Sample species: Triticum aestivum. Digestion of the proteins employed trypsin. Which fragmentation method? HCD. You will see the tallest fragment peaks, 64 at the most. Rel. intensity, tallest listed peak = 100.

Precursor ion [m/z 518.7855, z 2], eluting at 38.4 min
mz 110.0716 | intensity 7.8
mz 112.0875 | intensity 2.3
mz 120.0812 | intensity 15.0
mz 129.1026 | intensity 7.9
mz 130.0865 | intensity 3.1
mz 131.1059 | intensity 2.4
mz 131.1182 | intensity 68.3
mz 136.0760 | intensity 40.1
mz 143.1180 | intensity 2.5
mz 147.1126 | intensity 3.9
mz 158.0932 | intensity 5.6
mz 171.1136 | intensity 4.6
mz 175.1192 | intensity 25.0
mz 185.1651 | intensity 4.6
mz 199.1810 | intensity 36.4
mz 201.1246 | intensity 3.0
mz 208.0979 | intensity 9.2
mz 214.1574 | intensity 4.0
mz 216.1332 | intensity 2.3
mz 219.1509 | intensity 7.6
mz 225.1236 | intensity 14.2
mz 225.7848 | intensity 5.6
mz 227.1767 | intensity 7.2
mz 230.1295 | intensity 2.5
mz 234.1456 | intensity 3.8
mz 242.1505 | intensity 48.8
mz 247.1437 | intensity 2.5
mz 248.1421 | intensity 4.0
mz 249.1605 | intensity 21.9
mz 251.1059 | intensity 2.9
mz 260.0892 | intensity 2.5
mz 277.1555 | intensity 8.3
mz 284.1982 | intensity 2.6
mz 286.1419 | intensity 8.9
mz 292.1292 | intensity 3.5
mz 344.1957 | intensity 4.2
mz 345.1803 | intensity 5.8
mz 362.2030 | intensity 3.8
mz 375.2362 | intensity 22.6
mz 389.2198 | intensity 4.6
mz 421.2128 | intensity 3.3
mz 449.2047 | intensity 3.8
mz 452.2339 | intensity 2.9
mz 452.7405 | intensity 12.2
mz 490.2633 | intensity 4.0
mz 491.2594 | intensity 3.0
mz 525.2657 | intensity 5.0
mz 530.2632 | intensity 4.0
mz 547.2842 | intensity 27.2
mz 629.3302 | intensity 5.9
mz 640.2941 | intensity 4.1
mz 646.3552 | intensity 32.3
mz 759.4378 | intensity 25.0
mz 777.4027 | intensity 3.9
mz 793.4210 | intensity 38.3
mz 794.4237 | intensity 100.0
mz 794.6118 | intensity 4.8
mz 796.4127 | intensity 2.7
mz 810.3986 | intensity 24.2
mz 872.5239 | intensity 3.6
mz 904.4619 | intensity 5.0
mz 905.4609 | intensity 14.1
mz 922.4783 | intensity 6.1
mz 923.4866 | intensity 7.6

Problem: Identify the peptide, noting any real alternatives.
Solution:
1. LLGLDYQSK - near certain

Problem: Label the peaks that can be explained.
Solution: y1 +K (147.1126), y2 +S (234.1456), y3 +Q (362.2030), y4 +Y (525.2657), y5 +D (640.2941), y7 +GL (810.3986), y8 +L (923.4866), b2 +LL (227.1767), b3 +G (284.1982), y1-H2O (129.1026), y1-NH3 (130.0865), y2-H2O (216.1332), y3-H2O (344.1957), y3-NH3 (345.1803), y8-H2O (905.4609), a2 (199.1810), int. GLD (286.1419), int. GLDY (449.2047), immonium Y (136.0760)
Further peaks fit a co-eluting peptide: LQFVGDSLR (2+), giving y1 (175.1192), b2 (242.1505), y3 (375.2362), b3 (389.2198), y4 (490.2633), y5 (547.2842), y6 (646.3552), y7 (793.4210)